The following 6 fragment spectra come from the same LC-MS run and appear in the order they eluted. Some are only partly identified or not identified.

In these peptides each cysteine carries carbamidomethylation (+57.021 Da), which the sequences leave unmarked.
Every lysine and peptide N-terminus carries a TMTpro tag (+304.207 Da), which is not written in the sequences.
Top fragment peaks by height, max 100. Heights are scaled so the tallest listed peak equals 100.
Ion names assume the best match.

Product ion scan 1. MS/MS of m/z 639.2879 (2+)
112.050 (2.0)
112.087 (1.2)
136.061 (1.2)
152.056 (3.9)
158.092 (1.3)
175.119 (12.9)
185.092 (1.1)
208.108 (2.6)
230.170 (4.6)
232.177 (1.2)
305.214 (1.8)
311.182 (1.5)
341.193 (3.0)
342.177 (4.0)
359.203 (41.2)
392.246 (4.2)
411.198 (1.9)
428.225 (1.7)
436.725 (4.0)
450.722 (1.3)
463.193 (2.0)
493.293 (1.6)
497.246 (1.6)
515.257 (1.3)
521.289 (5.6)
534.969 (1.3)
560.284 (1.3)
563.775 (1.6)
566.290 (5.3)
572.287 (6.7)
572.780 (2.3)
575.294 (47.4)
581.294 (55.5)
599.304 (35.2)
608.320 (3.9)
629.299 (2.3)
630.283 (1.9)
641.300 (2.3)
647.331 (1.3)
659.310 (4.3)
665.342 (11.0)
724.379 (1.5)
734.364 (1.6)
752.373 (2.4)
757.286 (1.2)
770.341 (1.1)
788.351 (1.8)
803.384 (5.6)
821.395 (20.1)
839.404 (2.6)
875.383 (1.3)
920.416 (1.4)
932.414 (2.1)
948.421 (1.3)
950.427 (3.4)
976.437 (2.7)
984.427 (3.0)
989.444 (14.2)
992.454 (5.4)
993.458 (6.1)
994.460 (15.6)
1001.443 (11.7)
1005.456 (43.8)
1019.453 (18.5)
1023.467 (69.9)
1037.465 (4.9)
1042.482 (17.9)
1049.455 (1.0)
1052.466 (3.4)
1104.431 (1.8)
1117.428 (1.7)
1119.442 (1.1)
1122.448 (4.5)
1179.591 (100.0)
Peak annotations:
* 175.119 = y1
* 359.203 = y3
* 757.286 = y7
* 392.246 = b1
* 521.289 = b2
* 608.320 = b3
* 665.342 = b4
* 752.373 = b5
* 158.092 = y1-NH3
* 341.193 = y3-H2O
* 342.177 = y3-NH3
* 428.225 = y4-H3PO4
* 515.257 = y5-H3PO4
* 659.310 = y7-H3PO4
* 788.351 = y8-H3PO4
* 647.331 = b4-H2O
* 734.364 = b5-H2O
* 821.395 = b6-H3PO4
* 493.293 = a2
* 724.379 = a5
* 630.283 = precursor-H2O^2+
* 112.087 = R-NH3 immonium
* 305.214 = tag ion
Call: SESGSS[+79.9663]PSR [confident]
Molecular formula: C41[13C]7H82N13[15N]2O23P
Theoretical neutral mass: 1276.5621 Da
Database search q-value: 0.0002

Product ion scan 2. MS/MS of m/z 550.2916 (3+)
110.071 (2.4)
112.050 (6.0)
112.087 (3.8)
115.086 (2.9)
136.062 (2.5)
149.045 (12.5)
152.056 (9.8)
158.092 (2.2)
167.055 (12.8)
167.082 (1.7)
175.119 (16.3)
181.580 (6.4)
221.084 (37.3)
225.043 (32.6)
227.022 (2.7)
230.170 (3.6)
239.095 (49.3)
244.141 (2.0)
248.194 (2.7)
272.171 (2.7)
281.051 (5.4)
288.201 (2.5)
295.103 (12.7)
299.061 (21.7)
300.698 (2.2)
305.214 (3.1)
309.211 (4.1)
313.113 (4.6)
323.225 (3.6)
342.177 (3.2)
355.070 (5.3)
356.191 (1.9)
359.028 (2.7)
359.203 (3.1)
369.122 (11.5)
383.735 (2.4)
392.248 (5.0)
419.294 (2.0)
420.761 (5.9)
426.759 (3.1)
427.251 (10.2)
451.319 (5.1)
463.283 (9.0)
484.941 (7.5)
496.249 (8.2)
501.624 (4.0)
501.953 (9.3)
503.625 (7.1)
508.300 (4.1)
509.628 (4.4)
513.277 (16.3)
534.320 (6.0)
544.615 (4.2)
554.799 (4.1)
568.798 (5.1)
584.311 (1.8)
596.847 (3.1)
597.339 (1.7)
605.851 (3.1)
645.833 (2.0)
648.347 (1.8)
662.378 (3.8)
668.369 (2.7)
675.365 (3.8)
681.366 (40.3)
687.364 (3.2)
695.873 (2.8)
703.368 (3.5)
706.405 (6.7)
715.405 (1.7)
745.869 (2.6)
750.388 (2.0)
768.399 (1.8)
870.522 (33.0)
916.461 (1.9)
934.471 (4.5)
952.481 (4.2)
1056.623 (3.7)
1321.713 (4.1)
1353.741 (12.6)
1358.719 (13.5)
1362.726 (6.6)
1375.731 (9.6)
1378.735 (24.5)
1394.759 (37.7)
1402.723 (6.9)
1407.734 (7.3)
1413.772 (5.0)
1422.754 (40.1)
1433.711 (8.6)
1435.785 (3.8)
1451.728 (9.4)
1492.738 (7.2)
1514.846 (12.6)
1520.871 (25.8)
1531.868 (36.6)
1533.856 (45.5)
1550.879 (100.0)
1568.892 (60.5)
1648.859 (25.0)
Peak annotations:
* 175.119 = y1
* 359.203 = y3
* 513.277 = y5
* 584.311 = y6
* 681.366 = y7
* 768.399 = y8
* 309.211 = b2^2+
* 568.798 = b7^2+
* 645.833 = b9^2+
* 158.092 = y1-NH3
* 244.141 = y2-H2O
* 342.177 = y3-NH3
* 496.249 = y5-NH3
* 750.388 = y8-H2O
* 934.471 = y10-H3PO4
* 300.698 = b2-NH3^2+
* 392.248 = b4-H3PO4^2+
* 870.522 = b5-H3PO4
* 596.847 = b9-H3PO4^2+
* 544.615 = precursor-NH3^3+
* 1648.859 = precursor
* 112.087 = R-NH3 immonium
* 305.214 = tag ion
Call: RRPS[+79.9663]SPAPGPSR [fairly confident]
Molecular formula: C60[13C]7H115N22[15N]2O22P
Theoretical neutral mass: 1647.8531 Da
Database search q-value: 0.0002
Protein's organism: Mus musculus

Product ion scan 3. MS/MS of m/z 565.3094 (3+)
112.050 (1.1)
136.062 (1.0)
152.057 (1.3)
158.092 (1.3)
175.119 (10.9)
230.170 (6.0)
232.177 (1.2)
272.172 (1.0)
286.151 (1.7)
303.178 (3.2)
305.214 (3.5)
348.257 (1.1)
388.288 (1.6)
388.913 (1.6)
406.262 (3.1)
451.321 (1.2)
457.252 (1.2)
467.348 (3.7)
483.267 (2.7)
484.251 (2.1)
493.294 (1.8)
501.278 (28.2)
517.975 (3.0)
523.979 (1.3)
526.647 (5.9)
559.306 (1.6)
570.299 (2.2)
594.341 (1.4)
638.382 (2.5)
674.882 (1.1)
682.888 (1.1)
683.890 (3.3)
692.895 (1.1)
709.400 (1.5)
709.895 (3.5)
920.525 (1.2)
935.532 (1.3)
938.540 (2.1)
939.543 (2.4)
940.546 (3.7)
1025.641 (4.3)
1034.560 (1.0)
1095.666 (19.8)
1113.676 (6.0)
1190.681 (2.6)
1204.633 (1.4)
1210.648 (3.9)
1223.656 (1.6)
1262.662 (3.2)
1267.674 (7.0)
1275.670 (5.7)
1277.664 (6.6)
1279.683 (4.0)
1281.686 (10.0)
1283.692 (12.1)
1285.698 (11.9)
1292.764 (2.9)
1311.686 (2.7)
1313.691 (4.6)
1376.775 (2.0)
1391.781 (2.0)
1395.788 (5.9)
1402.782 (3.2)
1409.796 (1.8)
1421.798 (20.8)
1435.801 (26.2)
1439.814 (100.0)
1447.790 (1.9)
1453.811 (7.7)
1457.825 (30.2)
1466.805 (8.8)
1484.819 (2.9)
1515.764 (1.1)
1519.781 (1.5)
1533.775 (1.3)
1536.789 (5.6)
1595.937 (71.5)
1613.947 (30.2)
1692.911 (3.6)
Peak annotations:
* 175.119 = y1
* 303.178 = y2
* 501.278 = y4
* 406.262 = b1
* 493.294 = b2
* 594.341 = b3
* 158.092 = y1-NH3
* 286.151 = y2-NH3
* 483.267 = y4-H2O
* 484.251 = y4-NH3
* 570.299 = y5-H3PO4
* 1190.681 = y8-H3PO4
* 1095.666 = b5-H3PO4
* 559.306 = precursor-H2O^3+
* 305.214 = tag ion
Call: TSTKS[+79.9663]PTQR [confident]
Molecular formula: C56[13C]14H123N16[15N]4O25P
Theoretical neutral mass: 1692.9057 Da
Protein's organism: Mus musculus

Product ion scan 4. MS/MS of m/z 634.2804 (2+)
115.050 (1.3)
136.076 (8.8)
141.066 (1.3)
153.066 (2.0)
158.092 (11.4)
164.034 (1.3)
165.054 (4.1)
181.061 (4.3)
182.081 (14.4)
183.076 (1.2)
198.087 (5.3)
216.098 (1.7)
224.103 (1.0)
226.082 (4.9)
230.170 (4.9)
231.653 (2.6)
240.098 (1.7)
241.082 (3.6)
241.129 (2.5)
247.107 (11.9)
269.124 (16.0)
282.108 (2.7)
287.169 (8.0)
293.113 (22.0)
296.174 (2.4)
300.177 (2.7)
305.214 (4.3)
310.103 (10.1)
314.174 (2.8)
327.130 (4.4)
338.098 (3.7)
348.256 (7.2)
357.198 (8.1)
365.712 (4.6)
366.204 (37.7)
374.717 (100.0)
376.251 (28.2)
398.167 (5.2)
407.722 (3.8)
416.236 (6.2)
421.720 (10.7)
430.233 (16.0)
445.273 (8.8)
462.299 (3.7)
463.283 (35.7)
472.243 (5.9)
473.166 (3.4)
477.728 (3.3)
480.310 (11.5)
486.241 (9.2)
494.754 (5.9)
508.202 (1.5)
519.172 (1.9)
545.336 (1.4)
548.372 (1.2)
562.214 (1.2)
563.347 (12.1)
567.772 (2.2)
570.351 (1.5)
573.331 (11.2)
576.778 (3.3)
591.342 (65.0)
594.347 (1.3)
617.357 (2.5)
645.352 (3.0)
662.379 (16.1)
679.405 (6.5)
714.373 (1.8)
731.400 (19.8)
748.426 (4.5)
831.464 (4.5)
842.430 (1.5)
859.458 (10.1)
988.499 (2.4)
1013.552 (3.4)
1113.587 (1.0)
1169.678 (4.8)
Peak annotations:
* 182.081 = y1
* 376.251 = b1
* 463.283 = b2
* 591.342 = b3
* 662.379 = b4
* 293.113 = y2-H2O
* 508.202 = y4-H3PO4
* 445.273 = b2-H2O
* 573.331 = b3-H2O
* 645.352 = b4-NH3
* 731.400 = b5-H3PO4
* 859.458 = b6-H3PO4
* 988.499 = b7-H3PO4
* 348.256 = a1
* 563.347 = a3
* 136.076 = Y immonium
* 305.214 = tag ion
Call: ASQAS[+79.9663]QEY [confident]
Molecular formula: C44[13C]7H80N11[15N]2O22P
Theoretical neutral mass: 1266.5454 Da
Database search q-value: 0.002
Protein's organism: Mus musculus

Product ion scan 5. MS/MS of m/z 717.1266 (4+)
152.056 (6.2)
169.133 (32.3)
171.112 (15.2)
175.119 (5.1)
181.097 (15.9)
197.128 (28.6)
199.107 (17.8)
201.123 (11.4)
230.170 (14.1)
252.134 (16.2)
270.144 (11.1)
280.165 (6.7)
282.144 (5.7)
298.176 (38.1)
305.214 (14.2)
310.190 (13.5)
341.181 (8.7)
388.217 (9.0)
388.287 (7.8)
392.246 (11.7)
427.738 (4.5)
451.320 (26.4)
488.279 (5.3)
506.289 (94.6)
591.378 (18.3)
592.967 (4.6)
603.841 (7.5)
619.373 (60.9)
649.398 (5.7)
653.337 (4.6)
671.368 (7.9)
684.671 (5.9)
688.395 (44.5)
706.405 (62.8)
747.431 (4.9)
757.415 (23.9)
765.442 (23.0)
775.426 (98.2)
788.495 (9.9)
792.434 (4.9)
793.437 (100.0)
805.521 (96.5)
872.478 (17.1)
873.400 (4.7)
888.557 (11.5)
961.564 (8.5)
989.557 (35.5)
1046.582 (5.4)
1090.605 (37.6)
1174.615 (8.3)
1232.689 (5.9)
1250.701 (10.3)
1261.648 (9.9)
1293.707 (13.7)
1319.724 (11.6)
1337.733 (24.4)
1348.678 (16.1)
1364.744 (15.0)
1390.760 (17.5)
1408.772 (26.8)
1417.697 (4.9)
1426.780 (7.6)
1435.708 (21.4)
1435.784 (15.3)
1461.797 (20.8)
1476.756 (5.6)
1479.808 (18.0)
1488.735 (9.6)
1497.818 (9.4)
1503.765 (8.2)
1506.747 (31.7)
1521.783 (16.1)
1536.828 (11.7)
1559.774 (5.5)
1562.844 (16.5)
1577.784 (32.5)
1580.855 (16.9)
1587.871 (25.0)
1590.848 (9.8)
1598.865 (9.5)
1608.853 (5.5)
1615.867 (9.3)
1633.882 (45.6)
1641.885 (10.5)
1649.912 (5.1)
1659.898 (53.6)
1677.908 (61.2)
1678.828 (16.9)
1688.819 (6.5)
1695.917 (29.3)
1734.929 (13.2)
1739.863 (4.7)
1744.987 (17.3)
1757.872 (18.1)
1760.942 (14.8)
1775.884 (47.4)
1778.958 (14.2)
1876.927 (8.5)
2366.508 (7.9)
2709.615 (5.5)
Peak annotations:
* 451.320 = y1
* 805.521 = y4
* 1174.615 = y7
* 1261.648 = y8
* 1348.678 = y9
* 1435.708 = y10
* 1506.747 = y11
* 1577.784 = y12
* 1678.828 = y13
* 1775.884 = y14
* 1876.927 = y15
* 392.246 = b1
* 506.289 = b2
* 619.373 = b3
* 706.405 = b4
* 793.437 = b5
* 989.557 = b7
* 1090.605 = b8
* 788.495 = y4-NH3
* 888.557 = y5-H3PO4
* 1250.701 = y9-H3PO4
* 1337.733 = y10-H3PO4
* 1417.697 = y10-H2O
* 1408.772 = y11-H3PO4
* 1488.735 = y11-H2O
* 1479.808 = y12-H3PO4
* 1559.774 = y12-H2O
* 1580.855 = y13-H3PO4
* 1677.908 = y14-H3PO4
* 1757.872 = y14-H2O
* 1778.958 = y15-H3PO4
* 488.279 = b2-H2O
* 688.395 = b4-H2O
* 775.426 = b5-H2O
* 872.478 = b6-H2O
* 591.378 = a3
* 765.442 = a5
* 961.564 = a7
* 169.133 = PV-CO internal
* 171.112 = TP-CO internal
* 181.097 = TP-H2O internal
* 197.128 = PV internal
* 199.107 = TP internal
* 201.123 = IS internal
* 252.134 = PTA-H2O internal
* 270.144 = PTA internal
* 280.165 = PVT-H2O internal
* 298.176 = PVT internal
* 341.181 = PTAA internal
* 305.214 = tag ion
Call: SNISSPVTPTAASSSSTT[+79.9663]PTRK [leaning] / SNISSPVTPTAASSSS[+79.9663]TTPTRK [doubtful] / SNISSPVTPTAASSSST[+79.9663]TPTRK [doubtful]

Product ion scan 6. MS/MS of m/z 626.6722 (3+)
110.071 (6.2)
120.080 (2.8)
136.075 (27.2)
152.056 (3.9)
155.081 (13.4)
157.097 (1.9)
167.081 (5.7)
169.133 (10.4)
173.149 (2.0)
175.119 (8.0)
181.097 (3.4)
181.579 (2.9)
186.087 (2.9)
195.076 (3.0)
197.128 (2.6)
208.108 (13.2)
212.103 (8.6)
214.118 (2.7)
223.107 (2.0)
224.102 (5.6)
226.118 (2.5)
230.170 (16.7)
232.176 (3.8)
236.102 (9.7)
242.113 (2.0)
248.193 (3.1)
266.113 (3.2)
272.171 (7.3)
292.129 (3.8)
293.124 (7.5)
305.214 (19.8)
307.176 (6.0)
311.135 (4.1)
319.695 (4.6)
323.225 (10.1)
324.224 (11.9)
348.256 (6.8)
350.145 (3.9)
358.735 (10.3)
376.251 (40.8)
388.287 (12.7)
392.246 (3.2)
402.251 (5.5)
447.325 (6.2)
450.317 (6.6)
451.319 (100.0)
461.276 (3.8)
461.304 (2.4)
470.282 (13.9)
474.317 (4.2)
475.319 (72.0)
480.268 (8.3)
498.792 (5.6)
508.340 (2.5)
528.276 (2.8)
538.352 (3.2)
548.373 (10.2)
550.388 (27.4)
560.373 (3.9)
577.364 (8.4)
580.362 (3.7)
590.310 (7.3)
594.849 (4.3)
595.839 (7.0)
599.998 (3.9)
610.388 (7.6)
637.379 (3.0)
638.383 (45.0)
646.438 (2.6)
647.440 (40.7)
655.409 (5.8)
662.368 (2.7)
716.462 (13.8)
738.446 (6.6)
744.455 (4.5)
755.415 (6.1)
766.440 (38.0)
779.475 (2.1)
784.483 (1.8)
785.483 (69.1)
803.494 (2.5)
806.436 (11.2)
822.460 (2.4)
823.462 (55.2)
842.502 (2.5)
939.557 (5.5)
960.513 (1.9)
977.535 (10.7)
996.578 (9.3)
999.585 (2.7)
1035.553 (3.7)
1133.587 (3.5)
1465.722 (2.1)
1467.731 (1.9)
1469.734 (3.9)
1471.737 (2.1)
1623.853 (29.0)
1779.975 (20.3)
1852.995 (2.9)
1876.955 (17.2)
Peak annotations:
* 451.319 = y1
* 550.388 = y2
* 647.440 = y3
* 324.224 = y3^2+
* 528.276 = y7^2+
* 376.251 = b1
* 475.319 = b2
* 638.383 = b3
* 766.440 = b4
* 823.462 = b5
* 977.535 = b7
* 716.462 = y4-H3PO4
* 358.735 = y4-H3PO4^2+
* 803.494 = y5-H3PO4
* 402.251 = y5-H3PO4^2+
* 806.436 = b5-NH3
* 960.513 = b7-NH3
* 1133.587 = b9-H3PO4
* 348.256 = a1
* 447.325 = a2
* 610.388 = a3
* 738.446 = a4
* 155.081 = GP internal
* 169.133 = PV-CO internal
* 186.087 = QG internal
* 197.128 = PV internal
* 212.103 = GPG internal
* 224.102 = PGS-H2O internal
* 242.113 = PGS internal
* 292.129 = YQ internal
* 136.075 = Y immonium
* 305.214 = tag ion
Call: AVYQGPGSS[+79.9663]PVK [confident]
Molecular formula: C69[13C]14H135N16[15N]4O26P
Theoretical neutral mass: 1876.9945 Da
Protein's organism: Mus musculus

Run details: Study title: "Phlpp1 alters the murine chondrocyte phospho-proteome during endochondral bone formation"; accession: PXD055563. The material is from Mus musculus. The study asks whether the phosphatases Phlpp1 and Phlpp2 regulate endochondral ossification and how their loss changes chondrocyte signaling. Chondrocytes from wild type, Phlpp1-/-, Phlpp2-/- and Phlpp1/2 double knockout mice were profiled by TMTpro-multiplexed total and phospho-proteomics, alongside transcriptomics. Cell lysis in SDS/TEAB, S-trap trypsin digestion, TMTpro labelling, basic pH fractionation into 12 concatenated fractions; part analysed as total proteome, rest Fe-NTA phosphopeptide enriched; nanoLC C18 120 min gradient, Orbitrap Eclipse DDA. Experimental condition: material: chondrocytes; extract: phosphopeptide enriched (Fe-NTA); fraction: 03. The peptides result from digestion with trypsin.